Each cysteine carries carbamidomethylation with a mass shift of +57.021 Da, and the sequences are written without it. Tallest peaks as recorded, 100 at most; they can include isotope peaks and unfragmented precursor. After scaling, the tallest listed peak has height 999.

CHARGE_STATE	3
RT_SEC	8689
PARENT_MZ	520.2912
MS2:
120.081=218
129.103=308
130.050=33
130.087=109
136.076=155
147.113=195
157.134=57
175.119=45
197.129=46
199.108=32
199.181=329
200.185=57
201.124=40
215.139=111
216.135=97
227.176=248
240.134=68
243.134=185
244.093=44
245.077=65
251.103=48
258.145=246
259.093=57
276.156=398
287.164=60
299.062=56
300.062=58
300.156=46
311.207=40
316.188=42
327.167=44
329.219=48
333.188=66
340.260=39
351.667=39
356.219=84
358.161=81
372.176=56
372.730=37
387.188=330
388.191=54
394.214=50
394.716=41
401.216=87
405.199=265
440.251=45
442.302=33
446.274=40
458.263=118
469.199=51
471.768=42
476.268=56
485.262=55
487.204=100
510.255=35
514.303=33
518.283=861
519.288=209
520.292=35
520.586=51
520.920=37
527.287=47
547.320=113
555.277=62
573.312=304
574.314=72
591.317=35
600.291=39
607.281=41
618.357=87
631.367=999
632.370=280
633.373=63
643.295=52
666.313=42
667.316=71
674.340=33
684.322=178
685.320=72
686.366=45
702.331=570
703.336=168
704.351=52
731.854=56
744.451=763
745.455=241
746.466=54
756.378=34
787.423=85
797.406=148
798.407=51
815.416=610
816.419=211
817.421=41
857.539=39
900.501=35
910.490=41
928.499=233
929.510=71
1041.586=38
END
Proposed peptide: SKLEDEILLLEEK (0.99)
PTMs: none
Formula: C69H119N15O25
Precursor mass error: +1.0 ppm
Protein: Melanoma inhibitory activity protein 2 (Mia2, Q91ZV0)
Location: 736-748
Observed mass: 1557.852 Da
Order not fixed by the main ion series: S1-K2, D5-E6
Fragment ions: y5 631.367, y4 518.283, y6 744.451, b7 815.416, b6 702.331, y2 276.156, y3-18 387.188, internal IL-28 199.181, y1-18 129.103, y5 isotope 632.370, y3 405.199, internal IL 227.176, y2-18 258.145, y6 isotope 745.455, b8 928.499, b7 isotope 816.419, y4 isotope 519.288, y1 147.113, internal LE 243.134, b6-18 684.322, b6 isotope 703.336, b7-18 797.406, b4 458.263, internal LE-28 215.139, y1-17 130.087, internal LEDE 487.204, b2 216.135, a7 787.423, internal EIL 356.219, internal LED 358.161, b6-18 isotope 685.320, b8 isotope 929.510, internal ED 245.077, y5 2nd isotope 633.373, b5-18 555.277, internal IL-28 isotope 200.185, internal EE 259.093, internal LEE 372.176, internal LLEE 485.262, y3-18 isotope 388.191, b7-18 isotope 798.407, b3 329.219, b4-18 440.251, y5(2+) 316.188, b8-18 910.490, b7 2nd isotope 817.421, b3-18 311.207, y7 857.539, b6(2+) 351.667, internal ILL 340.260, b9 1041.586, y6(2+) 372.730, parent(3+) 520.292, a8 900.501, a6 674.340, b2-17 199.108
Looks chimeric with: VDFPQDQLATLTGR/3 at m/z 520.94, with y1 175.119, y3 333.188, y4 446.274, y5 547.320, y6 618.357

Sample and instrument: Taxonomy: Mus musculus. Protease for the digest: trypsin. Run on Q Exactive, fragmented with HCD.